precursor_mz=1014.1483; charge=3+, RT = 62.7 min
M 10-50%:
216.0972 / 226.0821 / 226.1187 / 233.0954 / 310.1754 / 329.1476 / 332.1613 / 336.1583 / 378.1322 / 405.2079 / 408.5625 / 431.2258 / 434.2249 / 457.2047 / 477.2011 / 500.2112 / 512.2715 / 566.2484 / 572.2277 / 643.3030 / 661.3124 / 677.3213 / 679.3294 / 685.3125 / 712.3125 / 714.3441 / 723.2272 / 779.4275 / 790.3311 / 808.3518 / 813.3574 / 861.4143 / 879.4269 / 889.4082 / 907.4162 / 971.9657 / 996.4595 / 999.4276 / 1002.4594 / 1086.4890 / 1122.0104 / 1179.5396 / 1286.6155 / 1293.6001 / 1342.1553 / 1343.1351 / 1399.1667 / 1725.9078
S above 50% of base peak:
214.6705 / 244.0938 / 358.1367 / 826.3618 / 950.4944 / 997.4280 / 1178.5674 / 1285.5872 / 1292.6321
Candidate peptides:
  NENVDIIANDQGNRTTPSYVAFTDTER [90%]
Mods: none; Elemental formula: C127H198N38O49; Calculated mass: 3039.4170 Da; Share of listed intensity explained: 38%; Protein's organism: Plasmodium falciparum
Fragment matches:
216.0972,a(2)
226.0821,b(2)-H2O
244.0938,b(2)
329.1476,internal NVD
358.1367,b(3)
405.2079,y(3)
457.2047,b(4)
572.2277,b(5)
643.3030,y(11)++
685.3125,b(6)
879.4269,y(15)++
971.9657,y(17)++
1086.4890,y(19)++
1122.0104,y(20)++
1178.5674,y(21)++
1285.5872,y(11)
1292.6321,y(23)++
1342.1553,y(24)++
1399.1667,y(25)++

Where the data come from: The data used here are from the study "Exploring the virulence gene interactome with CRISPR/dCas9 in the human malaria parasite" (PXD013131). In terms of species, the sample is from Plasmodium falciparum 3D7. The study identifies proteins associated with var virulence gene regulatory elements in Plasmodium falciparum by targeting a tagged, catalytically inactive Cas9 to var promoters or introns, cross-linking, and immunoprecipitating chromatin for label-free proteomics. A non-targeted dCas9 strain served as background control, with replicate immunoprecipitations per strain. The sample: strain: 3D7. Digestion was done with trypsin. For these measurements the instrument was Q Exactive HF-X and fragmentation was done by HCD.